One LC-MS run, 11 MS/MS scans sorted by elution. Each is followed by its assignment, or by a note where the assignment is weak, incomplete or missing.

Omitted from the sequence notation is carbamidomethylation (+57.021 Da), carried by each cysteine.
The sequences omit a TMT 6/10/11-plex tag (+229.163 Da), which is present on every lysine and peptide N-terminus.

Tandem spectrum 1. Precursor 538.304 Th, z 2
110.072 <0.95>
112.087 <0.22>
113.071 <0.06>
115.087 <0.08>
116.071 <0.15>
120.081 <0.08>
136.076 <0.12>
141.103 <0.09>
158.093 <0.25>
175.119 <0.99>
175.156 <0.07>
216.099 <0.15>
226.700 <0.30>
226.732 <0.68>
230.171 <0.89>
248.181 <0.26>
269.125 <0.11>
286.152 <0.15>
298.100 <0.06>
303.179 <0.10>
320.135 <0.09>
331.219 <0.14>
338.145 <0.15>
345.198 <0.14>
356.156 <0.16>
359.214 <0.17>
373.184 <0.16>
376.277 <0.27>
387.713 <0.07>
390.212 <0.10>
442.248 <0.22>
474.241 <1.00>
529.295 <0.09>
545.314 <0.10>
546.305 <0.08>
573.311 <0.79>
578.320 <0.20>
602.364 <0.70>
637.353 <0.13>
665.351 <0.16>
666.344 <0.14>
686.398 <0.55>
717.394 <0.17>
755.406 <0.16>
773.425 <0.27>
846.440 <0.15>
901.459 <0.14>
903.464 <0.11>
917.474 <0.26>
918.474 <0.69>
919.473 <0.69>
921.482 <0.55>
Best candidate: EDVLSQR
Conf.: 95%
Could also be: n/a
Fragment annotation: {"175.119": "y1", "303.179": "y2", "390.212": "y3", "602.364": "y5", "717.394": "y6", "359.214": "b1", "474.241": "b2", "573.311": "b3", "686.398": "b4", "773.425": "b5", "158.093": "y1-NH3", "286.152": "y2-NH3", "373.184": "y3-NH3", "755.406": "b5-H2O", "331.219": "a1", "545.314": "a3", "529.295": "precursor-H2O++", "216.099": "internal SQ", "112.087": "imm. R-NH3", "230.171": "intact tag"}

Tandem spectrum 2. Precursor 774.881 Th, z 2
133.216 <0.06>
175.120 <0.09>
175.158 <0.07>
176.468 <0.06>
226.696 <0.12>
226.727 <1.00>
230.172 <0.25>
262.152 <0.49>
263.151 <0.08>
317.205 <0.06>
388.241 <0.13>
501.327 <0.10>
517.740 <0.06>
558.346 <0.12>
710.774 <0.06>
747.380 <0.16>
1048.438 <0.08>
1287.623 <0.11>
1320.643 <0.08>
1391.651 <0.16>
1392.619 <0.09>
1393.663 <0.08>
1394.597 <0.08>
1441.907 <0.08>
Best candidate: SALGYGSSGYDSR
Conf.: 90%
Could also be: n/a
Fragment annotation: {"175.120": "y1", "262.152": "y2", "1048.438": "y10", "317.205": "b1", "388.241": "b2", "501.327": "b3", "558.346": "b4", "1287.623": "b11", "230.172": "intact tag", "263.151": "y2 isotope"}

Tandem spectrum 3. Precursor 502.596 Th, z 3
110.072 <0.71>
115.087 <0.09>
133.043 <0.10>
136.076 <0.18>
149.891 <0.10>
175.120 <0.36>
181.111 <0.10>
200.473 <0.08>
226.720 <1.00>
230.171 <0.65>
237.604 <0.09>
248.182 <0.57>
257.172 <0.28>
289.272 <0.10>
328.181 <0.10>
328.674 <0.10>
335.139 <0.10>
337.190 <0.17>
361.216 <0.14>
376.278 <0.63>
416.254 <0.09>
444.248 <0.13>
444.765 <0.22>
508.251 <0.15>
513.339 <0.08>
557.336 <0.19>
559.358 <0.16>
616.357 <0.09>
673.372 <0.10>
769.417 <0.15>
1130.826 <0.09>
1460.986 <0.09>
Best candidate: MM[Oxidation]IPDCHK
Conf.: 65%
Could also be: other (35%)
Fragment annotation: {"376.278": "y1", "513.339": "y2", "257.172": "y2++", "673.372": "y3", "337.190": "y3++", "361.216": "b1", "508.251": "b2", "328.674": "y3-NH3++", "444.248": "b2-CH4SO", "557.336": "b3-CH4SO", "769.417": "b5-CH4SO", "110.072": "imm. H", "133.043": "imm. C(cam)", "230.171": "intact tag"}

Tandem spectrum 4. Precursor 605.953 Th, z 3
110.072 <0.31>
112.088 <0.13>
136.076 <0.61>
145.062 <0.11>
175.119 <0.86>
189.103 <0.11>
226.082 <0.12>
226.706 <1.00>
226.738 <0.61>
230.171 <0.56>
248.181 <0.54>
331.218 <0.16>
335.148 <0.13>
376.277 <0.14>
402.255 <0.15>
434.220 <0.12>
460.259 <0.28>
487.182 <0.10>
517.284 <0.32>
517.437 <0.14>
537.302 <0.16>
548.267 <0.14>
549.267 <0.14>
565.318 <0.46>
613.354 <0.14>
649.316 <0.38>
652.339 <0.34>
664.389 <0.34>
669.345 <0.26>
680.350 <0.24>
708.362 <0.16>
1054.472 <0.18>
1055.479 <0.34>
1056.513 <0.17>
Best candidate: TEGYSGDDLTNVCR
Conf.: 90%
Could also be: n/a
Fragment annotation: {"175.119": "y1", "335.148": "y2", "434.220": "y3", "548.267": "y4", "649.316": "y5", "331.218": "b1", "460.259": "b2", "517.284": "b3", "680.350": "b4", "1054.472": "b8", "112.088": "imm. R-NH3", "136.076": "imm. Y", "230.171": "intact tag"}

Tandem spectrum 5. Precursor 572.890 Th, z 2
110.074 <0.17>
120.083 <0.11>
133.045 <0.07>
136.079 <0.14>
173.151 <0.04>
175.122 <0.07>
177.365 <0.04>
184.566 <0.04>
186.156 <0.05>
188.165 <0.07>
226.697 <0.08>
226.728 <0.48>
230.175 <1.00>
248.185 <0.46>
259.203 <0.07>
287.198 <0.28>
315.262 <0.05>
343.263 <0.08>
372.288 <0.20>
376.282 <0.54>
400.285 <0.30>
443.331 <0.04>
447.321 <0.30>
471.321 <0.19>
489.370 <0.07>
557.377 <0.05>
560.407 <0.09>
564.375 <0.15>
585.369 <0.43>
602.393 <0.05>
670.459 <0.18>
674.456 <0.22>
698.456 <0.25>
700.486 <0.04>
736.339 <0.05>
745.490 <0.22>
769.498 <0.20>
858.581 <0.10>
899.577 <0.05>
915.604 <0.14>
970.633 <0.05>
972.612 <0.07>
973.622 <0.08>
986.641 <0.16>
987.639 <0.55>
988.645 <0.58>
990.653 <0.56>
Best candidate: GLANLAK
Conf.: 90%
Could also be: GIANIAK (5%)
The I/L forms fit the peaks equally well.
Fragment annotation (best match): {"376.282": "y1", "447.321": "y2", "560.407": "y3", "674.456": "y4", "745.490": "y5", "858.581": "y6", "287.198": "b1", "400.285": "b2", "471.321": "b3", "585.369": "b4", "698.456": "b5", "769.498": "b6", "259.203": "a1", "372.288": "a2", "443.331": "a3", "557.377": "a4", "670.459": "a5", "564.375": "precursor-NH3++", "230.175": "intact tag"}

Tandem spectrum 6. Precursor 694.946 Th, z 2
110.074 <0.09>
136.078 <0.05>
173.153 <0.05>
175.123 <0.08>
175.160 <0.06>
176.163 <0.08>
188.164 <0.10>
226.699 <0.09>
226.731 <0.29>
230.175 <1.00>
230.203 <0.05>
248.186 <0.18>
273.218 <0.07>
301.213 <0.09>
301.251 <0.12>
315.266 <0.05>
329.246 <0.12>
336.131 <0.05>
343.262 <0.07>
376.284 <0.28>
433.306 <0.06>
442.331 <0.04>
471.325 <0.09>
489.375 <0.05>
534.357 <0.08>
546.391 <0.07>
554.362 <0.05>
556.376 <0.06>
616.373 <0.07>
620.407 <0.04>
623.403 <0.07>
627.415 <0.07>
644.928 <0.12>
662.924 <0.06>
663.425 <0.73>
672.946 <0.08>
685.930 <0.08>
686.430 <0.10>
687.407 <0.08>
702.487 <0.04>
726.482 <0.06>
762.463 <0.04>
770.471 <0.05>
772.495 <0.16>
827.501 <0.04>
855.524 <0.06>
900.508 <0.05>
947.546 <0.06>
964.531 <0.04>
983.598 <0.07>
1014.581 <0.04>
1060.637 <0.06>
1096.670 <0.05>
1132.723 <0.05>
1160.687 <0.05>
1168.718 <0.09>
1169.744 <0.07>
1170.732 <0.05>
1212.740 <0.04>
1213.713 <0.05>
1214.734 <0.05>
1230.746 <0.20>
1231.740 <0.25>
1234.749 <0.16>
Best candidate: not identified

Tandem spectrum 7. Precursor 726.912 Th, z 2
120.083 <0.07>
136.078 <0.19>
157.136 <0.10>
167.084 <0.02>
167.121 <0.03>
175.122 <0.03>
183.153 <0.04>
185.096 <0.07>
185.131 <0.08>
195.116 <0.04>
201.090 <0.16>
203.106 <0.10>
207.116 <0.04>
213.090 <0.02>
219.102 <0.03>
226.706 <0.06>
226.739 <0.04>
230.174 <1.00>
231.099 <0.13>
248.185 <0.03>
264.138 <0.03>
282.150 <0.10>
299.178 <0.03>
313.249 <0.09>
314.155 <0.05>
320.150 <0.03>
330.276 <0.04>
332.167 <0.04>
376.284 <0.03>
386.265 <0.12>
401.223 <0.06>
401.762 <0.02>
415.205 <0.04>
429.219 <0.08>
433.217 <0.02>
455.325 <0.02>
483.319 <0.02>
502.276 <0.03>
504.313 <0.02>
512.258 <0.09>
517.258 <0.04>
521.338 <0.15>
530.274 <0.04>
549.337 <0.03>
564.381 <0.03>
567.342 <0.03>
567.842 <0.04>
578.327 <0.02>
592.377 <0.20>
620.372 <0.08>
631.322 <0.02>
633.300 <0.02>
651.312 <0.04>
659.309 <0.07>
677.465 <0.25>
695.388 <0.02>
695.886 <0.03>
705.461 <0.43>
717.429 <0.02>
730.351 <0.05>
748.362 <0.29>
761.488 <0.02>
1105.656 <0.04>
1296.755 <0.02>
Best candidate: no reliable match

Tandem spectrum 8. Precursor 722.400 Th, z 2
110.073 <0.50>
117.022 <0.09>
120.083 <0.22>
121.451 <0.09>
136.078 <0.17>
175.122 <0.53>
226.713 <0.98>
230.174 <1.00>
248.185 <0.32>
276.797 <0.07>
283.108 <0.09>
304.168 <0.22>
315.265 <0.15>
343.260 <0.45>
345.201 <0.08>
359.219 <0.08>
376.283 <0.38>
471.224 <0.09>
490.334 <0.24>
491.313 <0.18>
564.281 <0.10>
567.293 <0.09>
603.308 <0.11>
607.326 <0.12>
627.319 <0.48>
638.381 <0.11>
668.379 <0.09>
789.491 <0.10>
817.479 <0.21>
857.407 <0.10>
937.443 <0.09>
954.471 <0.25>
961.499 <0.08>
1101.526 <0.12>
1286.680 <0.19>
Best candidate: LFPTEPPEER
Conf.: 98%
Could also be: n/a
Fragment annotation: {"175.122": "y1", "304.168": "y2", "627.319": "y5", "857.407": "y7", "954.471": "y8", "1101.526": "y9", "343.260": "b1", "490.334": "b2", "817.479": "b5", "937.443": "y8-NH3", "315.265": "a1", "789.491": "a5", "120.083": "imm. F", "230.174": "intact tag"}

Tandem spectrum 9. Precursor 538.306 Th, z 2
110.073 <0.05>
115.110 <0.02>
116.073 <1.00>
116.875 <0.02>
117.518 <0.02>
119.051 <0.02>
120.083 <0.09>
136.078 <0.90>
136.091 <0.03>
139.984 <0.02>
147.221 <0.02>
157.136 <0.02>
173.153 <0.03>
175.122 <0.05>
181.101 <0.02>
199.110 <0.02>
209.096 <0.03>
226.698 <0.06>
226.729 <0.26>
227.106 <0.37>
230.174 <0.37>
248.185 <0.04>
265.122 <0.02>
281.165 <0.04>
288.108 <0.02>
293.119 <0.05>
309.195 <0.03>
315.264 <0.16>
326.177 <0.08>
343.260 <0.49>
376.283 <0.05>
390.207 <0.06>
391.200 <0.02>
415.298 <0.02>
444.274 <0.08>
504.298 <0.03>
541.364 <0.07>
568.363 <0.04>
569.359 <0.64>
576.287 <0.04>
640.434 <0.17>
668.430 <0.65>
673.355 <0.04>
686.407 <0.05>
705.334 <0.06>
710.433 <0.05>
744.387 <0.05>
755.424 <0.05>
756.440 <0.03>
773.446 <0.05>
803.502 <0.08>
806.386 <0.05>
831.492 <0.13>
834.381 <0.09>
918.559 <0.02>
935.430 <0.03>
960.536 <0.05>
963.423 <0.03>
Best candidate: LPEVYEP
Conf.: 75%
Could also be: other (25%)
Fragment annotation: {"116.073": "y1", "343.260": "b1", "569.359": "b3", "668.430": "b4", "831.492": "b5", "960.536": "b6", "227.106": "y2-H2O", "315.264": "a1", "541.364": "a3", "640.434": "a4", "803.502": "a5", "265.122": "internal YE-CO", "293.119": "internal YE", "326.177": "internal PEV", "136.078": "imm. Y", "230.174": "intact tag"}

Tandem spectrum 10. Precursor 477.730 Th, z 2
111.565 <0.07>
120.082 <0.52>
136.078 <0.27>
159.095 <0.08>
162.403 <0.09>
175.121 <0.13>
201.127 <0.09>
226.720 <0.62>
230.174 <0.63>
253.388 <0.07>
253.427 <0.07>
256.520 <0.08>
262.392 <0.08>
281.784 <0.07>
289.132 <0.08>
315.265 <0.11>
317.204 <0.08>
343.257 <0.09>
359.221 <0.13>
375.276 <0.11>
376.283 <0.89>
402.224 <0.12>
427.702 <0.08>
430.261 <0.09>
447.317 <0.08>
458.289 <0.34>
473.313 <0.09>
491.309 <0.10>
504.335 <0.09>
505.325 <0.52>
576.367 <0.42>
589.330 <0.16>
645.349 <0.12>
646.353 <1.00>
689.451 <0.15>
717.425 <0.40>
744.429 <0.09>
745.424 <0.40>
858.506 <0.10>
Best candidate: unidentified

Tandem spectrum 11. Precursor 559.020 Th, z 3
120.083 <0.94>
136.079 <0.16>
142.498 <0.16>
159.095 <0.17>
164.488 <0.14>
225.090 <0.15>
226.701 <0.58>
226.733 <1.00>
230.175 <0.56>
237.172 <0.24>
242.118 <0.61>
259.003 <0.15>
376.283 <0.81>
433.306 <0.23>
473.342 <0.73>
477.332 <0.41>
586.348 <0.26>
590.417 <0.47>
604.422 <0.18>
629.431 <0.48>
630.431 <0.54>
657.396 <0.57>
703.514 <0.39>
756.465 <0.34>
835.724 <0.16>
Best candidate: unassigned

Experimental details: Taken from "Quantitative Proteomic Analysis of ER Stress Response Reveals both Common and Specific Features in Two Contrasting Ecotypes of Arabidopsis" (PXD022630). The biological material was derived from Arabidopsis thaliana. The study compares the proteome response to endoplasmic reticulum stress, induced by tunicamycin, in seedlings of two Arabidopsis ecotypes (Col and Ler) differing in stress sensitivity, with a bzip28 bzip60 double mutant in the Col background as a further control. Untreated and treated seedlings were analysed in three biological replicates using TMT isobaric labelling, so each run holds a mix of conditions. The sample: material: whole seedlings. The digestion used trypsin. Instrument = Q Exactive; fragmentation = HCD.